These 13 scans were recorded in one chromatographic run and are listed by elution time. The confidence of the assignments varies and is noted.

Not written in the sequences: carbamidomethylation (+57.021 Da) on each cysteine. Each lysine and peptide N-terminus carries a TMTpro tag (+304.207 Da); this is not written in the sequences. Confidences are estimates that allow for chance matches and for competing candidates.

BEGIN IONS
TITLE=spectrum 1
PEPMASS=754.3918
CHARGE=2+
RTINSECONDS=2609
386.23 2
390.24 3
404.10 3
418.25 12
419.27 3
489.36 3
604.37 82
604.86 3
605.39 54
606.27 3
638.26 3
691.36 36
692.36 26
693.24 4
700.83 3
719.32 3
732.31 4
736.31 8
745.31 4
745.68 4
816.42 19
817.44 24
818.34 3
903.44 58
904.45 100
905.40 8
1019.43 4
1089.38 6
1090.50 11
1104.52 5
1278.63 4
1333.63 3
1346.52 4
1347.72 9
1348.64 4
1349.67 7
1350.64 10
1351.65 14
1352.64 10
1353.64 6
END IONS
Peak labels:
ion	m/z
y6	691.36
y8	903.44
y10	1089.38
b1	418.25
b2	489.36
b3	604.37
b5	816.42
y3-H2O	386.23
a1	390.24
b1 iso1	419.27
Suggested sequence: IADPDTGETQR isolated at M+1 - 98%
PTMs: only the fixed ones
Calculated mass: 1505.7646 Da
Bond coverage: 4 of 10
Species: Streptomyces formicae
Neutral mass: 1506.769 Da (M+1 peak)
Order not fixed by the main ion series: P4-D5, T6-R11

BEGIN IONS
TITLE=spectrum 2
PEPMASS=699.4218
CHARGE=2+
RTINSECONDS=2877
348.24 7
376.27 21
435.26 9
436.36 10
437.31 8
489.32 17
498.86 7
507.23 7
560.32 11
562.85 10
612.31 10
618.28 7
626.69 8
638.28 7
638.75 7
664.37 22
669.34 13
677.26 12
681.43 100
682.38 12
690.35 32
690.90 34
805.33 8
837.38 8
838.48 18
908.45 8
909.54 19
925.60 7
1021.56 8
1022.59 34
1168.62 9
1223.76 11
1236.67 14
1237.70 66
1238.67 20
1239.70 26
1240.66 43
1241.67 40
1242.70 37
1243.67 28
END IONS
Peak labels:
ion	m/z
y8	837.38
y9	908.45
y10	1021.56
b1	376.27
b2	489.32
b3	560.32
a1	348.24
prec-NH3(2+)	690.90
Suggested sequence: ALAGAHVAQVR isolated at M+1 - 40%
Neutral mass: 1396.829 Da (M+1 peak)

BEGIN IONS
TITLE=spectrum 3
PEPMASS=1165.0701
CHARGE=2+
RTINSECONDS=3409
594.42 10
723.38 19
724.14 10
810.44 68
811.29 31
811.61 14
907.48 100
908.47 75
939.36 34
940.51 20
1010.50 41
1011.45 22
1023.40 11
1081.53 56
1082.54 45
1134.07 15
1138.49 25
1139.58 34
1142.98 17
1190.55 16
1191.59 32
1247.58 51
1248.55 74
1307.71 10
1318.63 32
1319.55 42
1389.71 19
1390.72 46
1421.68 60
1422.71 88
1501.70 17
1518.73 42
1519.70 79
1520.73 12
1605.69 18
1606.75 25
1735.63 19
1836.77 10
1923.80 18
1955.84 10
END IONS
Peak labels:
ion	m/z
y6	723.38
y8	907.48
y11	1190.55
y12	1247.58
y13	1318.63
y14	1389.71
y15	1518.73
b3	594.42
b5	810.44
b6	939.36
b7	1010.50
b8	1081.53
b9	1138.49
b12	1421.68
b14	1605.69
y15-NH3	1501.70
b5 iso1	811.29
y8 iso1	908.47
b6 iso1	940.51
b7 iso1	1011.45
b8 iso1	1082.54
Suggested sequence: TSTTDEAAGPADALGYEQAR isolated at M+1 - 90%
PTMs: only the fixed ones
Calculated mass: 2327.1202 Da
Bond coverage: 8 of 19
Species: Streptomyces formicae
Neutral mass: 2328.126 Da (M+1 peak)
Order not fixed by the main ion series: T1-T3, T4-D5, P10-D12, A13-L14, G15-R20

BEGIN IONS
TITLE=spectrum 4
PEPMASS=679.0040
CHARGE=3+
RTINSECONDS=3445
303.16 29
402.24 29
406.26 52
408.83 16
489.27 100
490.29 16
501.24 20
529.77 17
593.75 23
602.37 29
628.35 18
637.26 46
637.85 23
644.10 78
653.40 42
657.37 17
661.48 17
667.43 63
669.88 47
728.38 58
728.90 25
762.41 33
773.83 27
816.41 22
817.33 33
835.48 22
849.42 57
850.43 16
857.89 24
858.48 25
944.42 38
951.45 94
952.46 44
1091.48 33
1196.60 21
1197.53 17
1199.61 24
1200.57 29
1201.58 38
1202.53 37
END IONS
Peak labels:
ion	m/z
y2	303.16
y3	402.24
y4	489.27
y5	602.37
y6	762.41
y7	849.42
y10	1091.48
b3	653.40
b4	816.41
b4(2+)	408.83
b5	944.42
b6(2+)	501.24
b7(2+)	529.77
b8(2+)	593.75
b9(2+)	637.26
b11(2+)	773.83
b12(2+)	817.33
b9-H2O(2+)	628.35
b13-H2O(2+)	857.89
y4 iso1	490.29
y7 iso1	850.43
Suggested sequence: FSNYQGGQSCISVQR - 99%
PTMs: only the fixed ones
Calculated mass: 2033.9914 Da
Bond coverage: 11 of 14
Neutral mass: 2033.990 Da
Termini: one end was not made by the enzyme
Order not fixed by the main ion series: F1-N3, Q14-R15

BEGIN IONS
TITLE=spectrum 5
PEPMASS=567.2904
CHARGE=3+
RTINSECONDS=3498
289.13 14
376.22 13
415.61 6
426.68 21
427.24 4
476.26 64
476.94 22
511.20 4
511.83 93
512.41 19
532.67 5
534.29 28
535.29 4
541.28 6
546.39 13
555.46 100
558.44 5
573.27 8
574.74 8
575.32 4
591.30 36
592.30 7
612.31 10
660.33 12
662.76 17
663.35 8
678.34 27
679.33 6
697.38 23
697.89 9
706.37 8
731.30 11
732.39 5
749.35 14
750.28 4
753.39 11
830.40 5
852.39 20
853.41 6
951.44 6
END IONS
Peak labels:
ion	m/z
y3	289.13
y4	376.22
y6	534.29
y7	591.30
y8	678.34
y9	749.35
b4	753.39
b5	852.39
b5(2+)	426.68
b6	951.44
b6(2+)	476.26
b7(2+)	511.83
b8(2+)	555.46
b11(2+)	662.76
b12(2+)	706.37
y7-H2O	573.27
y8-H2O	660.33
y9-H2O	731.30
y10-H2O	830.40
b8-H2O(2+)	546.39
b9-H2O(2+)	574.74
b12-H2O(2+)	697.38
y13(2+) or b10(2+)	612.31
y6 iso1	535.29
y7 iso1	592.30
y8 iso1	679.33
y9-H2O iso1	732.39
y9 iso1	750.28
b5 iso1	853.41
Suggested sequence: GDFEVVASGGTSGGR - 99%
PTMs: only the fixed ones
Calculated mass: 1698.8498 Da
Bond coverage: 8 of 14
Species: Streptomyces formicae
Neutral mass: 1698.849 Da
Order not fixed by the main ion series: G1-E4, G10-T11, G13-R15

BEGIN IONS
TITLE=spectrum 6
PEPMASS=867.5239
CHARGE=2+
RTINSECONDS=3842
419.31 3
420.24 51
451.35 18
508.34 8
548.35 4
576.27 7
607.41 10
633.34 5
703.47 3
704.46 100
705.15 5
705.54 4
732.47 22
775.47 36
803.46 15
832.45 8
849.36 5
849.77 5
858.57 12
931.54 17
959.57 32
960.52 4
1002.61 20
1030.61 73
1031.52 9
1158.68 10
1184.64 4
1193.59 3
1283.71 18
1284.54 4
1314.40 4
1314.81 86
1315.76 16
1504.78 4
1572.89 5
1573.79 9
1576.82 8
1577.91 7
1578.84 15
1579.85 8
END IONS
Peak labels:
ion	m/z
y1	451.35
y3	607.41
y4	704.46
y5	775.47
y7	931.54
y8	1002.61
y10	1158.68
y12	1314.81
b1	420.24
b3	576.27
b4	633.34
b5	732.47
b6	803.46
b8	959.57
b9	1030.61
b11	1184.64
b12	1283.71
a3	548.35
a7	832.45
prec-H2O(2+)	858.57
b8 iso1	960.52
b9 iso1	1031.52
b12 iso1	1284.54
y12 iso1	1315.76
Suggested sequence: N[Deamidated]GVGVAGVAPGVK - 95%
PTMs: deamidation on N1
Calculated mass: 1733.0333 Da
Bond coverage: 10 of 12
Species: Streptomyces formicae
Neutral mass: 1733.033 Da
Order not fixed by the main ion series: G2-V3, G7-V8

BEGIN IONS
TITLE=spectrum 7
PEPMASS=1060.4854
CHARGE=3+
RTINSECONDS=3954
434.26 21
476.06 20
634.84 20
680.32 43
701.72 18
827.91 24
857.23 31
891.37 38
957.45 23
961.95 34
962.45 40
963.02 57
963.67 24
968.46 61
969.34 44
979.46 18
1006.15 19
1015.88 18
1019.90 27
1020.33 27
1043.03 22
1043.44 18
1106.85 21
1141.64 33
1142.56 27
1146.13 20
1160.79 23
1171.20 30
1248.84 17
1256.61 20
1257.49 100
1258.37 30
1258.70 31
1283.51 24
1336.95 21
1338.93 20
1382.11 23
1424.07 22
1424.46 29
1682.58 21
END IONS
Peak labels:
ion	m/z
y4	680.32
y6	968.46
y16(2+)	961.95
y17(2+)	1019.90
y21(2+)	1257.49
b5	891.37
b7	1141.64
b8	1256.61
y1-NH3	434.26
y6 iso1	969.34
b7 iso1	1142.56
Suggested sequence: LSCPESYDPDGDGDVDAICQDGGK isolated at M+1 - 70%
Neutral mass: 3178.434 Da (M+1 peak)

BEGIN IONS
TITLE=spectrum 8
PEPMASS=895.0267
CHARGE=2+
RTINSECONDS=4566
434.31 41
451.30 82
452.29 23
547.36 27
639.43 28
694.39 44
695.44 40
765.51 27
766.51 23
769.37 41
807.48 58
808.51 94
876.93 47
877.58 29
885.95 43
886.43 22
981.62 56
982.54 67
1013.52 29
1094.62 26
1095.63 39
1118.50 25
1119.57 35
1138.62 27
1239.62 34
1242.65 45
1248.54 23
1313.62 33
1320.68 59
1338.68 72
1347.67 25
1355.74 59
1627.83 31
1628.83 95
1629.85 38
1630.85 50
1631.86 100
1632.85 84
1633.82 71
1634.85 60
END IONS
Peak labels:
ion	m/z
y1	451.30
y6	982.54
y7	1095.63
y8	1242.65
y9	1355.74
b1	434.31
b2	547.36
b3	694.39
b4	807.48
b7	1138.62
b8	1239.62
b9	1338.68
b9-H2O	1320.68
y5-H2O or b5-NH3	877.58
prec-H2O(2+)	885.95
y1 iso1	452.29
Suggested sequence: ELFISEN[Deamidated]TVK - 90%
PTMs: deamidation on N7
Calculated mass: 1788.0166 Da
Bond coverage: 7 of 9
Neutral mass: 1788.039 Da
Order not fixed by the main ion series: S5-N7

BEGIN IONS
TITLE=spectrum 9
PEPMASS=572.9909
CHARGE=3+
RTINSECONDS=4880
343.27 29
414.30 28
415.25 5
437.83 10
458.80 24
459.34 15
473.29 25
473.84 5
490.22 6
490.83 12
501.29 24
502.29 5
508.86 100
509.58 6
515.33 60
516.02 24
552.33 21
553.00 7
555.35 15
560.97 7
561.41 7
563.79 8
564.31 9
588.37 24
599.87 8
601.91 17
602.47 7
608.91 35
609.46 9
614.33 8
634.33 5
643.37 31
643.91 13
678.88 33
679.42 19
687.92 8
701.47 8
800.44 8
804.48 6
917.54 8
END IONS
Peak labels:
ion	m/z
y3	343.27
y4	414.30
y5	501.29
y6	588.37
y7	701.47
y12(2+)	564.31
b7(2+)	473.29
b8(2+)	508.86
b10(2+)	608.91
b12(2+)	687.92
b2-H2O	459.34
b10-H2O(2+)	599.87
b11-H2O(2+)	643.37
b12-H2O(2+)	678.88
y4 iso1	415.25
y5 iso1	502.29
Suggested sequence: N[Deamidated]GNGLLAALSSAPAR - 60% / NGN[Deamidated]GLLAALSSAPAR - 30%
Species: Streptomyces formicae
Neutral mass: 1715.951 Da

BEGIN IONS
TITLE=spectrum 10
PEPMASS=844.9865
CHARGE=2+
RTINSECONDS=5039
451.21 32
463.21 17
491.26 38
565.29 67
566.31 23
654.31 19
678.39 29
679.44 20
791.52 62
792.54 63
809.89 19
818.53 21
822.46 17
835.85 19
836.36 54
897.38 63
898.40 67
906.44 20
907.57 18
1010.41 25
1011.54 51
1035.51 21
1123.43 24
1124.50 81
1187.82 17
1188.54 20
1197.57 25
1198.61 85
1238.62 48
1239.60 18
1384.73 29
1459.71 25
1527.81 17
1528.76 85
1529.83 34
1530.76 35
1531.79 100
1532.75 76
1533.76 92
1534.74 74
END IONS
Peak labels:
ion	m/z
y1	451.21
y2	565.29
y3	678.39
y4	791.52
y5	906.44
y7	1197.57
b1	491.26
b2	654.31
b4	897.38
b5	1010.41
b6	1123.43
a1	463.21
prec-NH3(2+)	836.36
y2 iso1	566.31
Suggested sequence: WYQDLINK isolated at M+1 - 55% / WYQDLIN[Deamidated]K - 25% / WYQ[Deamidated]DLINK - 20%
Species: Streptomyces formicae
Neutral mass: 1687.958 Da (M+1 peak)

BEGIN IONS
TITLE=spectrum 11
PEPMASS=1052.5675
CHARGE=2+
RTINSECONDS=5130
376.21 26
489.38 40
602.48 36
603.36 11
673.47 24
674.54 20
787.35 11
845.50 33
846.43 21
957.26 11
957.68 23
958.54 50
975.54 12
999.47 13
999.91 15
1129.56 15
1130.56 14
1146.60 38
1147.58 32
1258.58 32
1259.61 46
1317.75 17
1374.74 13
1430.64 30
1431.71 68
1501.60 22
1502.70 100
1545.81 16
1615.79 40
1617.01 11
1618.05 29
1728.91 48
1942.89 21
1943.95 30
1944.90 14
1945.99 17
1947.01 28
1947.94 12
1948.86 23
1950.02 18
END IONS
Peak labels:
ion	m/z
y7	787.35
y9	957.68
y11	1129.56
y12	1258.58
y14	1430.64
y15	1501.60
b1	376.21
b2	489.38
b3	602.48
b4	673.47
b6	845.50
b9	1146.60
b3 iso1	603.36
b6 iso1	846.43
b9 iso1	1147.58
Suggested sequence: ALIAGDEGDAVVEEALAR isolated at M+1 - 90%
PTMs: only the fixed ones
Calculated mass: 2102.1180 Da
Bond coverage: 8 of 17
Species: Streptomyces formicae
Neutral mass: 2103.120 Da (M+1 peak)
Order not fixed by the main ion series: G5-D6, G8-D9, A10-V11, V12-R18

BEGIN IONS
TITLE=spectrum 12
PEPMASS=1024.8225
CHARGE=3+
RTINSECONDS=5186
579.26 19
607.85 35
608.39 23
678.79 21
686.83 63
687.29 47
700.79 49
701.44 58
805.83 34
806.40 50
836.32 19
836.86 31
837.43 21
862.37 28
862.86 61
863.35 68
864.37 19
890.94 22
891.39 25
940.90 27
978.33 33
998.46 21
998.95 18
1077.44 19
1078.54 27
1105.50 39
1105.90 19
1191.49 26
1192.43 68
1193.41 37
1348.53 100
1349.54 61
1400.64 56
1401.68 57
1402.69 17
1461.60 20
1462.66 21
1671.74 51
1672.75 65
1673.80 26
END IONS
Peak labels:
ion	m/z
y9	863.35
y10	978.33
y11	1077.44
y12	1192.43
y14	1348.53
y15	1461.60
y17	1671.74
y17(2+)	836.86
b8(2+)	579.26
b9(2+)	607.85
b10	1400.64
b10(2+)	700.79
b12(2+)	805.83
b13(2+)	862.86
b14(2+)	891.39
b15(2+)	940.90
b16(2+)	998.46
b18(2+)	1105.50
b20(2+)	1191.49
y22-H2O(2+)	1078.54
y9 iso1	864.37
y12 iso1	1193.41
y14 iso1	1349.54
b10 iso1	1401.68
y15 iso1	1462.66
y17 iso1	1672.75
Suggested sequence: VELHDSGDGWPLLGVDVDGDGDAESGR isolated at M+1 - 90%
PTMs: only the fixed ones
Calculated mass: 3070.4440 Da
Bond coverage: 11 of 26
Species: Streptomyces formicae
Neutral mass: 3071.446 Da (M+1 peak)
Order not fixed by the main ion series: V1-D8, P11-L12, G19-D20, G21-R27

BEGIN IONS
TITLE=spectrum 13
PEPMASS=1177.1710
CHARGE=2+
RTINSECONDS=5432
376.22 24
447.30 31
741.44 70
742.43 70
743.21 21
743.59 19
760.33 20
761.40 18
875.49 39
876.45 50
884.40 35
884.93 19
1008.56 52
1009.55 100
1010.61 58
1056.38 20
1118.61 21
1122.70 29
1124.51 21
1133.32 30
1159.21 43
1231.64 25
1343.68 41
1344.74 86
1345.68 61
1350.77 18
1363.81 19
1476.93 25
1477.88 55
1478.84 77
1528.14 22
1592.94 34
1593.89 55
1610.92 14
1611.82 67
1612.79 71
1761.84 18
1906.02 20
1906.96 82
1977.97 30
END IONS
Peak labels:
ion	m/z
y7	741.44
y10	1008.56
y16	1476.93
b1	376.22
b2	447.30
b5	760.33
b6	875.49
b12	1343.68
b15	1610.92
b15-H2O	1592.94
Suggested sequence: AAPTDDGAGGLLPAVPVTVGLR isolated at M+2 - 90%
PTMs: only the fixed ones
Calculated mass: 2350.3181 Da
Bond coverage: 6 of 21
Species: Streptomyces formicae
Neutral mass: 2352.327 Da (M+2 peak)
Order not fixed by the main ion series: P3-D5, G7-L12, P13-V15, P16-R22

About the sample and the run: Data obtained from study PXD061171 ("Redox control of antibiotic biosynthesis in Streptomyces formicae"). Biological source: Streptomyces formicae. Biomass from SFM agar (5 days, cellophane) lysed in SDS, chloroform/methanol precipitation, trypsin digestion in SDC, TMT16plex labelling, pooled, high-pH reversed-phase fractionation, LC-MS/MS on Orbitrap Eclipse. Sample details: material: whole-cell biomass; medium: SFM agar; time: 5 days growth. Enzymatic digestion was performed using trypsin. The mass spectrometer used was Orbitrap Eclipse, with CID as the fragmentation method. MS2 resolution: low (0.5 m/z tolerance).